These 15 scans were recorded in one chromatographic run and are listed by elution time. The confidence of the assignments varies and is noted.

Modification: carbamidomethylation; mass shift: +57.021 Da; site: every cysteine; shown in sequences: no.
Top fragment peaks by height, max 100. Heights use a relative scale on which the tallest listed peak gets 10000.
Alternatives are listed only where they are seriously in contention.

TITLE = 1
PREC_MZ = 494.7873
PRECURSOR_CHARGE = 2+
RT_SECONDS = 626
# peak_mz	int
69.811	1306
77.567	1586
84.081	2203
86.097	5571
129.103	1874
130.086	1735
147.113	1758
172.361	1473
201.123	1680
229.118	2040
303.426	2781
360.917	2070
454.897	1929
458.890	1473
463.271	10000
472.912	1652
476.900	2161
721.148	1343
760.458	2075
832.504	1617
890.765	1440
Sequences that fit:
  LDDIKEKK	0.40
Explained peaks: 84.08 = K-NH3 immonium, 86.10 = L/I immonium, 129.10 = y(1)-H2O, 130.09 = y(1)-NH3, 147.11 = y(1), 201.12 = a(2), 229.12 = b(2), 760.46 = y(6)

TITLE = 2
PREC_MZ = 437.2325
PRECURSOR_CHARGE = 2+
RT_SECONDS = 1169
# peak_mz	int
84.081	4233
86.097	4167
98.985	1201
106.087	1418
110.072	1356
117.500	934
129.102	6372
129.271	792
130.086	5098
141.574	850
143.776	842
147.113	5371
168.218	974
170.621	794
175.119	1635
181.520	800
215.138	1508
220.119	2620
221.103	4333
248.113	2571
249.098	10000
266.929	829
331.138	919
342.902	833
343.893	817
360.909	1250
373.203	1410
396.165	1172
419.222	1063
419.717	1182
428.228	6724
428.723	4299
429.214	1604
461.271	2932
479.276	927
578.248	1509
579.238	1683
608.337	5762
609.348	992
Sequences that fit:
  QHFGGSLK	0.90
Explained peaks: 84.08 = K-NH3 immonium, 86.10 = L/I immonium, 110.07 = H immonium, 129.10 = y(1)-H2O, 130.09 = y(1)-NH3, 147.11 = y(1), 248.11 = b(2)-H2O, 249.10 = b(2)-NH3, 373.20 = y(7)²⁺, 396.17 = b(3)-NH3, 428.23 = p-H2O²⁺, 428.72 = p-NH3²⁺, 461.27 = y(5), 608.34 = y(6)

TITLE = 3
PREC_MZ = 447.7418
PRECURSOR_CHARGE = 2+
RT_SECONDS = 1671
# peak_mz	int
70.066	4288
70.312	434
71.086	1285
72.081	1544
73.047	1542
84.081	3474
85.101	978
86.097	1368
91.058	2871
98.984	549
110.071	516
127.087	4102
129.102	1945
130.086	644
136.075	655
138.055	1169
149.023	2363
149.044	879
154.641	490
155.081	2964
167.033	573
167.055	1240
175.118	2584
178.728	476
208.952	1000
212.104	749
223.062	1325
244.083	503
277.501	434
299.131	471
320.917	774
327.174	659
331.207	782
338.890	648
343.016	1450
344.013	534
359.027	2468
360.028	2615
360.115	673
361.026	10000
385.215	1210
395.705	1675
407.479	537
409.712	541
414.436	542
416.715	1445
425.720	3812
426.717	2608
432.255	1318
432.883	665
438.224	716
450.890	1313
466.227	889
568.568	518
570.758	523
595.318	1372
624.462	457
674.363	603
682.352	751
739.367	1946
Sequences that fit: no confident match
A peptide near this m/z would explain some peaks: GPGSYTGVR (2+, m/z 447.23): 155.08 = b(2), 175.12 = y(1), 212.10 = b(3), 331.21 = y(3), 432.26 = y(4), 595.32 = y(5), 682.35 = y(6)

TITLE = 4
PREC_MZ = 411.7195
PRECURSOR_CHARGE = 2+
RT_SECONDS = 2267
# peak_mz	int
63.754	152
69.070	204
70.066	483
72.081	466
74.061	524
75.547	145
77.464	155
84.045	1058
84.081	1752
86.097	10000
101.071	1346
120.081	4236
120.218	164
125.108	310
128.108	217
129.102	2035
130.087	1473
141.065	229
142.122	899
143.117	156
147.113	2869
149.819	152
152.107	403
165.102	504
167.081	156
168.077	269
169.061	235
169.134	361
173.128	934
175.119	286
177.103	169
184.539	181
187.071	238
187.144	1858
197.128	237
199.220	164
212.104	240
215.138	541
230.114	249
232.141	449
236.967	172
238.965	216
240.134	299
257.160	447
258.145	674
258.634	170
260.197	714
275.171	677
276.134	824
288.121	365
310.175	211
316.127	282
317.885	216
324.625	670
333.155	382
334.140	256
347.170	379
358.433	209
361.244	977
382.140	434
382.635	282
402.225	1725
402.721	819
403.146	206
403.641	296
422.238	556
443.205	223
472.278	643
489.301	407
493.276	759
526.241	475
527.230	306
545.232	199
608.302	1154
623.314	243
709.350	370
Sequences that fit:
  LTDAFQK	0.90
Explained peaks: 74.06 = T immonium, 84.05 = Q-NH3 immonium, 84.08 = K-NH3 immonium, 86.10 = L/I immonium, 101.07 = Q immonium, 120.08 = F immonium, 129.10 = y(1)-H2O, 130.09 = y(1)-NH3, 147.11 = y(1), 187.07 = int. DA, 187.14 = a(2), 197.13 = b(2)-H2O, 215.14 = b(2), 257.16 = y(2)-H2O, 258.15 = y(2)-NH3, 275.17 = y(2), 276.13 = int. FQ, 288.12 = int. TDA, 334.14 = int. DAF, 347.17 = int. AFQ, 422.24 = y(3), 493.28 = y(4), 608.30 = y(5), 709.35 = y(6)

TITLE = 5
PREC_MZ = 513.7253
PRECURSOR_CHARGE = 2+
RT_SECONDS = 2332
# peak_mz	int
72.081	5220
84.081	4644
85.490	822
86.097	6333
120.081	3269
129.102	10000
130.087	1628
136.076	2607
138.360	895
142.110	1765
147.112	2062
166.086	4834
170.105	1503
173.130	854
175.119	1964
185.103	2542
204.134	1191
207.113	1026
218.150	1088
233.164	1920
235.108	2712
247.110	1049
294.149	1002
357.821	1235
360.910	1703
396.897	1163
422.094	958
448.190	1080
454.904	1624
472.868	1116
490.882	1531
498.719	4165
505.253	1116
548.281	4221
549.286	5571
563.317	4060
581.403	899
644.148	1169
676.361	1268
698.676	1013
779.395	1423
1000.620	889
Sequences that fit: no peptide assigned

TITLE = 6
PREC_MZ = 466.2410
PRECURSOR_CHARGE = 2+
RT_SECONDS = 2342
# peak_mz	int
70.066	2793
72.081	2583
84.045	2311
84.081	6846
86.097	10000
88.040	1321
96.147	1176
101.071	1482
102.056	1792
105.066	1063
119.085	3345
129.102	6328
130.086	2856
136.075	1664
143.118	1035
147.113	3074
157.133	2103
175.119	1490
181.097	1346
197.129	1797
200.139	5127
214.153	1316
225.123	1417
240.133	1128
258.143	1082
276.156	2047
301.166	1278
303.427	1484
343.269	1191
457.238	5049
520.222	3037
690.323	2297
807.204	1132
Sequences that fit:
  QLGIDEEK	0.90
Explained peaks: 84.05 = E-H2O immonium, 84.08 = K-NH3 immonium, 86.10 = L/I immonium, 88.04 = D immonium, 101.07 = a(1), 102.06 = E immonium, 129.10 = y(1)-H2O, 130.09 = y(1)-NH3, 147.11 = y(1), 214.15 = a(2), 225.12 = b(2)-NH3, 258.14 = y(2)-H2O, 276.16 = y(2), 457.24 = p-H2O²⁺, 520.22 = y(4), 690.32 = y(6)

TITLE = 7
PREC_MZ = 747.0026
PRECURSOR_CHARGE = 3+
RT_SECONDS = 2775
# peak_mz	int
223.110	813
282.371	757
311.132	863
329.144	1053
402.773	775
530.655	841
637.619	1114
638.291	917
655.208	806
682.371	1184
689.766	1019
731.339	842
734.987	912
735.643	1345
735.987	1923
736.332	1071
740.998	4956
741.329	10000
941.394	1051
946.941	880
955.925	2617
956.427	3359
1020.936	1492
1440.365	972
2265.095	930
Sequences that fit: none found

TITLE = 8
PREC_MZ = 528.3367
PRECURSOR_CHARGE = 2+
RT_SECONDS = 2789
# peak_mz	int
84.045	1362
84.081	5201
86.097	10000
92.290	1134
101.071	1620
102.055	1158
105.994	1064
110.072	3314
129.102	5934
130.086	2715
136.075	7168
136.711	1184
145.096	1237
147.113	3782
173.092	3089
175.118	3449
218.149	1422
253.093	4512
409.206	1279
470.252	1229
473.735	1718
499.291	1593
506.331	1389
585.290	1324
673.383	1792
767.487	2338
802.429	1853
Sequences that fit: no confident match

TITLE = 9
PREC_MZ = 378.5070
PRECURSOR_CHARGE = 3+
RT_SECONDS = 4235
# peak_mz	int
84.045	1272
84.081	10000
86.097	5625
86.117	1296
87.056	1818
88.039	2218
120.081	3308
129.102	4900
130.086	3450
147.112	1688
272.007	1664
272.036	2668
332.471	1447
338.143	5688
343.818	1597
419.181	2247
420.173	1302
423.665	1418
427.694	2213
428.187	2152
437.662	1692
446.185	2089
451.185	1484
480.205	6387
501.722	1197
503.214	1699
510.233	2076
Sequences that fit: no peptide assigned

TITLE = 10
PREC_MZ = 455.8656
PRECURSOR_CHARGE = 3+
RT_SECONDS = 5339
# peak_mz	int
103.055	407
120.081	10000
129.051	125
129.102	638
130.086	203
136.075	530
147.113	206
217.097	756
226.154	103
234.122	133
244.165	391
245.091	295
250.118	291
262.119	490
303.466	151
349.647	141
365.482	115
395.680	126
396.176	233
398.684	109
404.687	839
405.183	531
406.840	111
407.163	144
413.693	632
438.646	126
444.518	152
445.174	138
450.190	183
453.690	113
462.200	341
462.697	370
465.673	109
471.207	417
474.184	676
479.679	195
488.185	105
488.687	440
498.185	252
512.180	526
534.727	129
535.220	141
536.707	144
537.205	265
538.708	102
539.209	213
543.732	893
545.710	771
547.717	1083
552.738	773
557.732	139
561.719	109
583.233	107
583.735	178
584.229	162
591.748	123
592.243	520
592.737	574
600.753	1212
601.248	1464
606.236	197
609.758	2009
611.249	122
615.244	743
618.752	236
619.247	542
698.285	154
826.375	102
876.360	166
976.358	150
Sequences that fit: unidentified

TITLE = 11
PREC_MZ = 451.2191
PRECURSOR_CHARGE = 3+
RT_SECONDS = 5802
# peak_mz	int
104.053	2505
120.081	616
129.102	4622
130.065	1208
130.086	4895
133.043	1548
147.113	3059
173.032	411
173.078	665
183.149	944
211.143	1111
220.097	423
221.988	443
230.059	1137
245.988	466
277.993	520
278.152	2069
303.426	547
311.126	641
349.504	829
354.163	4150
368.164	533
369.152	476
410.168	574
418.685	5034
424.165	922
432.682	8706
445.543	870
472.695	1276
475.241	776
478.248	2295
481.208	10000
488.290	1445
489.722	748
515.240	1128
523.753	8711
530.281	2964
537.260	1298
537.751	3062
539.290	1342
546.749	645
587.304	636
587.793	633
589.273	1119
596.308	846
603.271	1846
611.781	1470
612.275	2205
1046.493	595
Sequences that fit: no confident match

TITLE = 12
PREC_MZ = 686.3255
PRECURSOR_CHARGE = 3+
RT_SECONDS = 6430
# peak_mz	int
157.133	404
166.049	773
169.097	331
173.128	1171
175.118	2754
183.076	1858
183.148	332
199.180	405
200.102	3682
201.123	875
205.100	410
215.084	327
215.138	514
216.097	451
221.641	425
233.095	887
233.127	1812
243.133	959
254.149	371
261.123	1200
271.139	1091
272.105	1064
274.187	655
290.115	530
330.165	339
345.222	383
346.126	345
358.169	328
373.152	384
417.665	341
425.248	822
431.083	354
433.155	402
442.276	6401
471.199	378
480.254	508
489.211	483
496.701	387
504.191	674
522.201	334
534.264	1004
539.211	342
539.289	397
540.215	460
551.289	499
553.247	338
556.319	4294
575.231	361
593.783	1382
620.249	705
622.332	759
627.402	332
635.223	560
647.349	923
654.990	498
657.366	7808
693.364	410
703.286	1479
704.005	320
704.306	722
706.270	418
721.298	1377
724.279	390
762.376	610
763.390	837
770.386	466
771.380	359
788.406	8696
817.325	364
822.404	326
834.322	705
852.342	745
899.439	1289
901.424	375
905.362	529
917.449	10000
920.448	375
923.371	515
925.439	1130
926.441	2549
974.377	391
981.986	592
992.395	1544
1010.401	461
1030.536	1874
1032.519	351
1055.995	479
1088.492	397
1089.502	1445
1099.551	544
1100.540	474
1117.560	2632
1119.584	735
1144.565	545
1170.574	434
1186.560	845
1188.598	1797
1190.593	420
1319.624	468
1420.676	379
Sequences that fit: no confident match

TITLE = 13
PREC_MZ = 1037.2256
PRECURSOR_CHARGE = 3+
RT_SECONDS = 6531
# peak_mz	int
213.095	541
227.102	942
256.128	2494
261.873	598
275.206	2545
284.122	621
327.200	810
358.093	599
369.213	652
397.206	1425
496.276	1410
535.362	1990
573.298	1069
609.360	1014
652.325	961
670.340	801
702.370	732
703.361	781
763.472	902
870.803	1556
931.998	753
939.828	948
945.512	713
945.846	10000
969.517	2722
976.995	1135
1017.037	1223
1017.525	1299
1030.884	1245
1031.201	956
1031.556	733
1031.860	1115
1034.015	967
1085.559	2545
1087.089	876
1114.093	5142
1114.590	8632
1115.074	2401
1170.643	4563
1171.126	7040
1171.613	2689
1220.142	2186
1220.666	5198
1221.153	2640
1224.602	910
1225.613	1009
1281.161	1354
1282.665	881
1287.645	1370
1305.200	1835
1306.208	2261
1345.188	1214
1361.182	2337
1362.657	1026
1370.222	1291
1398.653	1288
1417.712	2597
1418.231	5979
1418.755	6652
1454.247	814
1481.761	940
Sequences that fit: no peptide assigned

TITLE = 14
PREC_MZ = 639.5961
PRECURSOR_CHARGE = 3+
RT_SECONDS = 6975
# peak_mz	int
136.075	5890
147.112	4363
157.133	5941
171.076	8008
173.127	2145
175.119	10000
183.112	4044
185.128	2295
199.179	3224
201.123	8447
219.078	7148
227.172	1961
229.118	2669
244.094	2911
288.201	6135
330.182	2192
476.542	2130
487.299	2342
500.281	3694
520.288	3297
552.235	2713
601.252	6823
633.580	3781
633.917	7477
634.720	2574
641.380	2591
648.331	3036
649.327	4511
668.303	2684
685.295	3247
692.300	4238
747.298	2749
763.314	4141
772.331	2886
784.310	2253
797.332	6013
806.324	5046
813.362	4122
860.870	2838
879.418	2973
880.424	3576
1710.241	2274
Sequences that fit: unidentified

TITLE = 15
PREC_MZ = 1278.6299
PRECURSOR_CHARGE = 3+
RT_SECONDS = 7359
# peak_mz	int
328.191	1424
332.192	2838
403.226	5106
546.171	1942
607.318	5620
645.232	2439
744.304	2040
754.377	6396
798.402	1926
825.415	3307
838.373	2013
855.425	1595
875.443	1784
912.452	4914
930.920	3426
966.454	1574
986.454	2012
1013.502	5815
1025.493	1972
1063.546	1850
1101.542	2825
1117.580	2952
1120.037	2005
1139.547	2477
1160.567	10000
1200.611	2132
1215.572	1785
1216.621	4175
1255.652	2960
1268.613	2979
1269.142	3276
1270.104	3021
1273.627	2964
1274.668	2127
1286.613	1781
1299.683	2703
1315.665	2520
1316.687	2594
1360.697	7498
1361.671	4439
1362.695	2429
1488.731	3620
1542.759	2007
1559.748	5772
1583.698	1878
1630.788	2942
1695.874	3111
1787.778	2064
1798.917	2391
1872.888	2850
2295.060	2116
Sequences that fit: not identified

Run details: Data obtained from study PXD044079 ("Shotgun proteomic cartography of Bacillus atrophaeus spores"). Derived from Bacillus atrophaeus ATCC 9372. The sample: strain: ATCC 9372; material: spores; extract: SDS-PAGE single band, trypsin digest. The enzyme used for digestion was trypsin. Data acquired on Q Exactive HF.